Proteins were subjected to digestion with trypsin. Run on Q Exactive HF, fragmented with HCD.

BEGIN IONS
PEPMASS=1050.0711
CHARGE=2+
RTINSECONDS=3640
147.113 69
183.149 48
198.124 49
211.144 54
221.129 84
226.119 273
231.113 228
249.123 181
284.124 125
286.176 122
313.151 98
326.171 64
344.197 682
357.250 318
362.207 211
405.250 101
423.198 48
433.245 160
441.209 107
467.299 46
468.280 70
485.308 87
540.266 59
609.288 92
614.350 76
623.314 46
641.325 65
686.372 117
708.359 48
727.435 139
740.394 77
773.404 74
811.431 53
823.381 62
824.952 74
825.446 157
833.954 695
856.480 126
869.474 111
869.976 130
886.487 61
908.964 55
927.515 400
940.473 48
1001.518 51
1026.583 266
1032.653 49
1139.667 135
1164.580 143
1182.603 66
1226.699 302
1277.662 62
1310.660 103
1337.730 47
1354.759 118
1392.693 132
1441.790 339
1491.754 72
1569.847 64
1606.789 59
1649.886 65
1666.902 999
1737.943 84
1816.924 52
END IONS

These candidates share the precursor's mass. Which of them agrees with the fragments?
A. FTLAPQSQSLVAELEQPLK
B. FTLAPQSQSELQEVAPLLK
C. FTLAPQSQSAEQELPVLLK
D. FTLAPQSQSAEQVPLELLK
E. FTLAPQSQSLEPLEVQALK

A, FTLAPQSQSLVAELEQPLK. b and y ions matched to peaks: 20 for A, 13 for B, 13 for C, 13 for D and 14 for E.

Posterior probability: 0.99
Fragment assignments:
ion	m/z
y15	1666.902
y15^2	833.954
b3-18	344.197
y8	927.515
y13	1441.790
y3	357.250
y11	1226.699
internal PQ	226.119
y9	1026.583
b2-18	231.113
b3	362.207
b2	249.123
b4	433.245
y15-17^2	825.446
y6	727.435
y10	1139.667
y16^2 13C	869.976
y7	856.480
internal TLA	286.176
y12	1354.759
y16^2	869.474
internal PQSQ	441.209
a4	405.250
internal PQS	313.151
y4	485.308
y16	1737.943
a2	221.129
y5	614.350
y15-18^2	824.952
y4-17	468.280
y1	147.113
y15-17	1649.886
b6-17	641.325
y14	1569.847
internal PL	211.144
internal PQ-28	198.124
internal PL-28	183.149
y12-17	1337.730
y4-18	467.299